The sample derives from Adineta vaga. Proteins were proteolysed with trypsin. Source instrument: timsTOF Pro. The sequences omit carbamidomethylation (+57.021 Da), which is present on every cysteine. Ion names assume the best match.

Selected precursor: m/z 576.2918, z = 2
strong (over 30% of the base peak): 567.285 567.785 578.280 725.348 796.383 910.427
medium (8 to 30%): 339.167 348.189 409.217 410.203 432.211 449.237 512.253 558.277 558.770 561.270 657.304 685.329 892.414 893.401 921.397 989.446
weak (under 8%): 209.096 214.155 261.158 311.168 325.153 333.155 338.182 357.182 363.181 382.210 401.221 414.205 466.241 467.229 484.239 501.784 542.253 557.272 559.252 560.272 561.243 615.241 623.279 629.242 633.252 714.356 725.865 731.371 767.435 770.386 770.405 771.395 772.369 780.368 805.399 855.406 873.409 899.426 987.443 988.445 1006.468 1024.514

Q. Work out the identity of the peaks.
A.
- 261.16: y2 +NK
- 348.19: y3 +S
- 449.24: y4 +T
- 578.28: y5 +E
- 725.35: y6 +F
- 363.18: y6 2+
- 796.38: y7 +A
- 910.43: y8 +N
- 512.25: y9 2+ +I
- 432.21: y4-NH3
- 560.27: y5-H2O
- 892.41: y8-H2O
- 893.40: y8-NH3
- 338.18: b3-H2O
- 339.17: b3-NH3
- 409.22: b4-H2O
- 410.20: b4-NH3
- 557.27: b5-NH3
- 685.33: b6-H2O
- 873.41: b8-H2O
- 987.44: b9-H2O
- 988.45: b9-NH3
- 214.16: a2
- 567.29: p-H2O 2+
- 567.79: p-NH3 2+
- 333.16: internal NAF
- 989.45: b9-NH3 iso1

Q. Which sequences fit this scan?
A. QINAFETSNK
Conf.: very high, 99%
Other possibilities: nothing close

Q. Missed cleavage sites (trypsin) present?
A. Zero missed sites.

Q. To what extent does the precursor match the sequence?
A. m/z calculated: 576.2882. Resulting error: +6.2 ppm.

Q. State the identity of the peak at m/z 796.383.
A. The peak at m/z 796.383 comes from y7, that is, the last 7 residues (AFETSNK), charge 1+.

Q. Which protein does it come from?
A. Isoleucine--tRNA ligase, cytoplasmic (EDS130_LOCUS36603, A0A815LMD6, Adineta ricciae), residues 31 to 40; the same sequence is also encoded elsewhere (other genes: 12).